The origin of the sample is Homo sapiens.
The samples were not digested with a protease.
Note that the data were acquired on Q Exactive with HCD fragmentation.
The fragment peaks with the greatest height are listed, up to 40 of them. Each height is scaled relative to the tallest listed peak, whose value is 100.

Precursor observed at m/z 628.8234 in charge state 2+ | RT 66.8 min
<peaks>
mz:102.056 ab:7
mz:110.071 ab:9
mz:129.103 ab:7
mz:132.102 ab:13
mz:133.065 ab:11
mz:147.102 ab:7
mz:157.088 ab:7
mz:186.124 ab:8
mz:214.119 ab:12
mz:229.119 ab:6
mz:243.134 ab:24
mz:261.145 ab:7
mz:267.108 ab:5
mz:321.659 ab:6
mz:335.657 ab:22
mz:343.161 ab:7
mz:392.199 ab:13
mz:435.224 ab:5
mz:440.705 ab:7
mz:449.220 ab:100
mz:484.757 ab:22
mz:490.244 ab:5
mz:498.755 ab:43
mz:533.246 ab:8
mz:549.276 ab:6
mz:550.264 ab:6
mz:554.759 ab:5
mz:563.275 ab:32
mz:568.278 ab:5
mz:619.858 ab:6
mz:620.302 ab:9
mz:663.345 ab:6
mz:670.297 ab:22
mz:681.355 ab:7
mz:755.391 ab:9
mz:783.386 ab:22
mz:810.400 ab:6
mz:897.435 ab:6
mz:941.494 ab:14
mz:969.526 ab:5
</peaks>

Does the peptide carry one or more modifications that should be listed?
None to report.

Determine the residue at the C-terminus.
Leucine or isoleucine, L/I.

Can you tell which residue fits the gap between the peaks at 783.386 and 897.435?
Measured gap 114.049 versus residue mass 114.043: a match to asparagine (N).

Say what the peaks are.
y1 (132.102) | y2 (261.145) | b4 (533.246) | b5^2 (335.657) | b6 (783.386) | b6^2 (392.199) | b7 (897.435) | b7^2 (449.220) | b8^2 (498.755) | b9^2 (563.275) | y2-H2O (243.134) | b7-NH3^2 (440.705) | b8-NH3^2 (490.244) | b9-NH3^2 (554.759) | a6 (755.391) | NV-CO internal (186.124) | NV internal (214.119) | VE internal (229.119) | NVE internal (343.161) | E immonium (102.056) | H immonium (110.071)

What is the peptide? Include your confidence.
RDFNHINVEL
P(correct): 99%
Next best: none found

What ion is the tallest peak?
Ion: b7^2. m/z: 449.220. Corresponds to the first 7 residues (RDFNHIN), charge 2+.

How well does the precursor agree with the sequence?
From the calculated m/z, 628.8227, an error of +1.0 ppm follows.

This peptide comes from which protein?
Large ribosomal subunit protein uL6 (RPL9, P32969), residues 36 to 45.

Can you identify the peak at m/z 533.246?
m/z 533.246 represents b4, namely the first 4 residues (RDFN), charge 1+.